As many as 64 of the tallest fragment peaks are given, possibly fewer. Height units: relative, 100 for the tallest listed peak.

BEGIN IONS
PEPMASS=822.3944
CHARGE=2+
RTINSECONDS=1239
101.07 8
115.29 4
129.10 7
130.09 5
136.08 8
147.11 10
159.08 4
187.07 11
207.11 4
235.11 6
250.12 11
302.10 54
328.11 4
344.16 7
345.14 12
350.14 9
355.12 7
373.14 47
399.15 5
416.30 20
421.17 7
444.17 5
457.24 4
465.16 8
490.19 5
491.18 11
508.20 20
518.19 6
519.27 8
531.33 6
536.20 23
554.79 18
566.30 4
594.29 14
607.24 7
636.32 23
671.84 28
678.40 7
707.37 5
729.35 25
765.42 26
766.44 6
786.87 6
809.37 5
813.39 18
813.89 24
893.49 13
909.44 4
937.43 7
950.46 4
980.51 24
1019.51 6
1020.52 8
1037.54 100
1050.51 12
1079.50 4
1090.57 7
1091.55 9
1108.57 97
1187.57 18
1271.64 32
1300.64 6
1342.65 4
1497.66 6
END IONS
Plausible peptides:
1. ADDAYAGSQSFDRLK: 0.90
Modified residues: none
Molecular formula: C70H106N20O26
Precursor mass error: +9.4 ppm
Matched intensity: 83%
Backbone bonds with an ion: 13 of 14
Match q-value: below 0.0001
Source protein: Tryptophanase (Amuc_1995, B2UP35)
Protein positions: 81-95
Protein's organism: Akkermansia muciniphila
Order not fixed by the main ion series: R13-L14
Assignments:
Imm-Q 101.07
y1-18 129.10
y1-17 130.09
Imm-Y 136.08
y1 147.11
a2 159.08
b2 187.07
int. AY-28 207.11
int. AY 235.11
b3 302.10
a4 345.14
int. DAY 350.14
b4-18 355.12
b4 373.14
y3 416.30
int. DAYA 421.17
int. DDAY 465.16
a5 508.20
b5-18 518.19
y9(2+) 519.27
y4 531.33
b5 536.20
y10(2+) 554.79
b6 607.24
y11(2+) 636.32
y12(2+) 671.84
y5 678.40
y13(2+) 729.35
y6 765.42
y14(2+) 786.87
prec-18(2+) 813.39
prec-18(2+)+i 813.89
y7 893.49
y8 980.51
y9-17 1020.52
y9 1037.54
y10-18 1090.57
y10-17 1091.55
y10 1108.57
y11 1271.64
b14 1497.66
Another precursor seems to contribute: NTQLHLQDETTICK (2+), giving y2 250.12, b3 344.16, b4 457.24, b5 594.29, y7 809.37, y8 937.43, y9 1050.51, y10 1187.57

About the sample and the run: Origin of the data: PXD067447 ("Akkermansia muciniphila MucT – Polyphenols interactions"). The material is from Akkermansia muciniphila ATCC BAA-835. The sample was digested using trypsin. Acquisition details: instrument Orbitrap Exploris 480, fragmentation HCD.